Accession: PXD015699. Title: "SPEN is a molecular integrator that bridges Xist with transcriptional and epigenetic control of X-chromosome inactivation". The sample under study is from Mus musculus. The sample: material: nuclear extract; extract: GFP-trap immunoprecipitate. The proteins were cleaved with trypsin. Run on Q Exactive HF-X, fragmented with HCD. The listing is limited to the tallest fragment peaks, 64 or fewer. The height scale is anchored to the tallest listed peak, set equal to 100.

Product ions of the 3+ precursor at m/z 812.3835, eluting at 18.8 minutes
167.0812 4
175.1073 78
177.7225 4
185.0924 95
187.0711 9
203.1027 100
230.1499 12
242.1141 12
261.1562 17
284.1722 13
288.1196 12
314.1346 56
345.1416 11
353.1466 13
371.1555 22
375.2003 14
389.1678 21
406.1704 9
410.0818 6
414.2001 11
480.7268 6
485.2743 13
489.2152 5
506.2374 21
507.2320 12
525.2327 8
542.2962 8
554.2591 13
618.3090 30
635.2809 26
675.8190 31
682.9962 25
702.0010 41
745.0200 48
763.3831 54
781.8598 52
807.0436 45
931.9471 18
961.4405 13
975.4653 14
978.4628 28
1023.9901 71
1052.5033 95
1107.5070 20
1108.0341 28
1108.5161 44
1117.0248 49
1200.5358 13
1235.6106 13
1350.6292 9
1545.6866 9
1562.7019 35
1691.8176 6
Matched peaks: {"175.1073": "a2", "185.0924": "b2-H2O", "187.0711": "int. EG", "203.1027": "b2", "230.1499": "int. TK", "242.1141": "int. GPS", "261.1562": "y2", "288.1196": "int. TEG", "314.1346": "b3-H2O", "345.1416": "int. EQS", "371.1555": "b4-H2O", "375.2003": "y3", "389.1678": "b4", "480.7268": "y8-H2O 2+", "485.2743": "int. PSATK", "489.2152": "y4-NH3", "506.2374": "y4", "554.2591": "y9 2+", "618.3090": "y10 2+", "635.2809": "y5", "675.8190": "y11 2+", "702.0010": "y19 3+", "745.0200": "y20 3+", "763.3831": "y6", "781.8598": "y13 2+", "931.9471": "y16 2+", "961.4405": "y8-NH3", "975.4653": "y17 2+", "978.4628": "y8", "1023.9901": "y18 2+", "1052.5033": "y19 2+", "1107.5070": "y9", "1108.5161": "y20-NH3 2+", "1117.0248": "y20 2+", "1200.5358": "b12", "1235.6106": "y10", "1350.6292": "y11", "1545.6866": "y13-NH3", "1562.7019": "y13"}
Candidate: TTEGPSATKPDDKEQSKEMNNK (high)
Mods: none; Molecular formula: C98H163N29O41S; Precursor mass error: +0.2 ppm; Bonds covered: 15 of 21; Species: Mus musculus; Neutral mass: 2434.129 Da